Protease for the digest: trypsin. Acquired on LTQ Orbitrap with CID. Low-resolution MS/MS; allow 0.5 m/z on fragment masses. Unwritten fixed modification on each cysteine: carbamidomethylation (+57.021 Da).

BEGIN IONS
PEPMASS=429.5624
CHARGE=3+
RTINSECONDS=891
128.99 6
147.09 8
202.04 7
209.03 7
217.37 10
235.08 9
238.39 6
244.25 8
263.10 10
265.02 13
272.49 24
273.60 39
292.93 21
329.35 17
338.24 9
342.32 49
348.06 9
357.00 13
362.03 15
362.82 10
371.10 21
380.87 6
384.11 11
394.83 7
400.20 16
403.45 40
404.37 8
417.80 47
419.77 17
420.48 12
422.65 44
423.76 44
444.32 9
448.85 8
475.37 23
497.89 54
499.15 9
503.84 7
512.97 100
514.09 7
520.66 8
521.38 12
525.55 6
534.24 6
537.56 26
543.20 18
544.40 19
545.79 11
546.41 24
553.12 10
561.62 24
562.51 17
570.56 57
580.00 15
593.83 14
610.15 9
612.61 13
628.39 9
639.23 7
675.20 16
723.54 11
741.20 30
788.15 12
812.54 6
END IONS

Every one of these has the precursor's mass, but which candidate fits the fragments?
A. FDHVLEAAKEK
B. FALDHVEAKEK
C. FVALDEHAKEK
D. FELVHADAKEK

Answer: A, FDHVLEAAKEK. Matched b and y fragment ions: 20 for A, 9 for B, 12 for C and 8 for D.

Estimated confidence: 0.99
Fragment annotation: 147.09 -> y1 | 475.37 -> y4 | 238.39 -> y4²⁺ | 546.41 -> y5 | 273.60 -> y5²⁺ | 675.20 -> y6 | 394.83 -> y7²⁺ | 444.32 -> y8²⁺ | 512.97 -> y9²⁺ | 342.32 -> y9³⁺ | 570.56 -> y10²⁺ | 263.10 -> b2 | 400.20 -> b3 | 499.15 -> b4 | 741.20 -> b6 | 371.10 -> b6²⁺ | 812.54 -> b7 | 503.84 -> y9-H2O²⁺ | 235.08 -> a2 | 338.24 -> y6²⁺ or b9³⁺